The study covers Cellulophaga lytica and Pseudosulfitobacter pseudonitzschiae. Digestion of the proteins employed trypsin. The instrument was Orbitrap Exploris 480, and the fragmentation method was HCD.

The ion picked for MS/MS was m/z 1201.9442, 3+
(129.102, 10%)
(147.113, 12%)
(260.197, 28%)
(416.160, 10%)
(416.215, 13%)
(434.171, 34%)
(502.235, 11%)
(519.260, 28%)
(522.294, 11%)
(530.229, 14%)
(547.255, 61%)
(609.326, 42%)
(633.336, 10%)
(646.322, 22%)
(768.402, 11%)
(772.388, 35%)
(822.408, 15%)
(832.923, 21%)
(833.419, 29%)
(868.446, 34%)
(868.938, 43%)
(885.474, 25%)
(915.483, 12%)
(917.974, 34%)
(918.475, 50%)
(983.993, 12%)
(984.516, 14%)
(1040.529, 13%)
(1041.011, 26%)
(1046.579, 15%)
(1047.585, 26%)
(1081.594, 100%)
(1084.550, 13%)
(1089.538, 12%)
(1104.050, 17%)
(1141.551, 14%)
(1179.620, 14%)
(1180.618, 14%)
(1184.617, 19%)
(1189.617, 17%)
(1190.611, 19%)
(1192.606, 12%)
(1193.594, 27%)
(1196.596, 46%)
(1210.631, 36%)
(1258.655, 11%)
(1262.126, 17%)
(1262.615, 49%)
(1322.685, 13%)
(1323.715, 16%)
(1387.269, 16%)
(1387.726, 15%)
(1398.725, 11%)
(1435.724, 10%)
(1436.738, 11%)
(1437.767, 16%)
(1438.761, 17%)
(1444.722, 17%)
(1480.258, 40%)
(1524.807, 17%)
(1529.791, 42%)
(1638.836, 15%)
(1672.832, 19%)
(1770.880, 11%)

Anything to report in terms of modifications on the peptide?
The answer is no.

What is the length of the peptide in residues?
32 residues.

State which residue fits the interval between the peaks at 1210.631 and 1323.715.
They sit 113.084 apart, and that matches leucine or isoleucine (L/I) (residue mass 113.084).

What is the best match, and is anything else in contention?
MSTNIVADEKLPVHEAVMNSNLEPVLYSFDIK (high)

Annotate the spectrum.
147.113 (y1); 260.197 (y2); 522.294 (y4); 609.326 (y5); 772.388 (y6); 885.474 (y7); 1081.594 (y9); 1210.631 (y10); 1323.715 (y11); 1437.767 (y12); 1524.807 (y13); 1638.836 (y14); 434.171 (b4); 547.255 (b5); 646.322 (b6); 1089.538 (b10); 1398.725 (b13); 768.402 (b14 2+); 832.923 (b15 2+); 868.446 (b16 2+); 917.974 (b17 2+); 1040.529 (b19 2+); 1262.126 (b23 2+); 1672.832 (b30 2+); 129.102 (y1-H2O); 1435.724 (y25-NH3 2+); 416.160 (b4-H2O); 530.229 (b5-NH3); 1184.617 (b11-H2O); 519.260 (a5); 416.215 (internal STNI); 633.336 (internal PVHEAV); 833.419 (b15 2+ isotope); 918.475 (b17 2+ isotope); 1438.761 (y12 isotope)

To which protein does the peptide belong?
Zinc-dependent metalloprotease (Celly_0681, F0RBB3, Cellulophaga lytica), residues 130 to 161.

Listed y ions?
y1, y2, y4, y5, y6, y7, y9, y10, y11, y12, y13 and y14.

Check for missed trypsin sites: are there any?
Uncut after K10; total 1.